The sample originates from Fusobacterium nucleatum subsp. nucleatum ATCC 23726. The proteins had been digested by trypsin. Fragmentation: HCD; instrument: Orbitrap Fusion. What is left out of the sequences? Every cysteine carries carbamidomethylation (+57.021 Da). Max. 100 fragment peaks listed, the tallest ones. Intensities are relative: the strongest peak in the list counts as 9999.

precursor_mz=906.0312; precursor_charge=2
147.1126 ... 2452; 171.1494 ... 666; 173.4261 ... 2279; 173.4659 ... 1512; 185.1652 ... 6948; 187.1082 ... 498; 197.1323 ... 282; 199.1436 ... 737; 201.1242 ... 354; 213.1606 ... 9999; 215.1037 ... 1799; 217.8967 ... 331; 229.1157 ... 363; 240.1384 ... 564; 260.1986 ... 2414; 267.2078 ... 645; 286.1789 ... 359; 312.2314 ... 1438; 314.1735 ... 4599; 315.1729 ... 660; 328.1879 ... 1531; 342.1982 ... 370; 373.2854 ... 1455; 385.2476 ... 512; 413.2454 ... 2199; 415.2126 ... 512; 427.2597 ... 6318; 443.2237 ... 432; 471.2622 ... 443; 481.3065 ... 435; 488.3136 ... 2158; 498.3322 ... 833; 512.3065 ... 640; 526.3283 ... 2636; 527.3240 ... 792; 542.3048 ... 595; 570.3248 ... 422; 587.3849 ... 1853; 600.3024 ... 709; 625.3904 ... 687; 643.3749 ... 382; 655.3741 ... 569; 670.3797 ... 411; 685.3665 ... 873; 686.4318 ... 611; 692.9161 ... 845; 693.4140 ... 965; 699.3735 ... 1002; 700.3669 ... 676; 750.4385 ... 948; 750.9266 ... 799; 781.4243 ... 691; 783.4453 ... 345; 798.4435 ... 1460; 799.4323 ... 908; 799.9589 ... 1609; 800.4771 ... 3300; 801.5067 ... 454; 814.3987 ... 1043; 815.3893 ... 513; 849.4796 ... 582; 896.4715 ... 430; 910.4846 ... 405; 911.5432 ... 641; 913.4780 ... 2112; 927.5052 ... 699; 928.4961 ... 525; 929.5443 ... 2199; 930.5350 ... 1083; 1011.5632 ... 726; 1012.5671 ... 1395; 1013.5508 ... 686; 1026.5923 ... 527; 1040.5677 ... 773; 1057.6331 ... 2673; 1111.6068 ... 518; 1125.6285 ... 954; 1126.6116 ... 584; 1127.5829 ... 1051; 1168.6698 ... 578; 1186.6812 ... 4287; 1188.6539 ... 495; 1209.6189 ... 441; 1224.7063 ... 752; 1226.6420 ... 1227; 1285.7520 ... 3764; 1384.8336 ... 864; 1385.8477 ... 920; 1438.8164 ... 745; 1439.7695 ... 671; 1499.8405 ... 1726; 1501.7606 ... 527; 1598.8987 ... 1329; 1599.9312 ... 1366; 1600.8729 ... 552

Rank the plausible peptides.
IVVDVVEKENVVDLLK [firm]

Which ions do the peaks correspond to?
213.1606  b2
185.1652  a2
427.2597  b4
314.1735  internal VVD
1186.6812  y10
1285.7520  y11
800.4771  y7
1057.6331  y9
526.3283  b5
147.1126  y1
260.1986  y2
413.2454  internal VVDV
929.5443  y8
488.3136  y4
587.3849  y5
215.1037  internal VD
1499.8405  y13
799.9589  y14^2
328.1879  internal VVE
373.2854  y3
312.2314  b3
1598.8987  y14
693.4140  y12^2 iso1
1125.6285  b10
750.4385  y13^2
1385.8477  y12 iso1
1384.8336  y12
692.9161  y12^2
498.3322  a5
1224.7063  b11
1438.8164  b13
199.1436  internal VV
1011.5632  b9
625.3904  b6
171.1494  internal VV-CO
911.5432  y8-H2O
686.4318  y6
849.4796  y15^2
1168.6698  y10-H2O
187.1082  internal VD-CO
471.2622  internal KENV
643.3749  y11^2